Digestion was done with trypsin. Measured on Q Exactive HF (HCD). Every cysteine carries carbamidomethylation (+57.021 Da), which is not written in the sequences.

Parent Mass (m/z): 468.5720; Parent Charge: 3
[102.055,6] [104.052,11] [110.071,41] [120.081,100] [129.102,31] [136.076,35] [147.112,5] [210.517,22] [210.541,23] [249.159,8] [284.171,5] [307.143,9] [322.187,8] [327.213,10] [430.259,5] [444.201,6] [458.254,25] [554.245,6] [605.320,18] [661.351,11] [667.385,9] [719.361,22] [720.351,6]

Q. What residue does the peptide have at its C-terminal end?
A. K = lysine.

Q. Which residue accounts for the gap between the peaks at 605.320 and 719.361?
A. The observed gap, 114.041, agrees with the residue mass of asparagine (N), 114.043.

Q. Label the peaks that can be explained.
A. y1 +K at 147.11, y2 +C at 307.14, y3 +H at 444.20, b3 +RLG at 327.21, b4 +M at 458.25, b5 +F at 605.32, b6 +N at 719.36, y1-18 at 129.10, y4-18 at 554.25, a4 at 430.26, immonium M at 104.05, immonium H at 110.07, immonium F at 120.08

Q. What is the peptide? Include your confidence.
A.
1. RLGMFNIQHCK [0.99]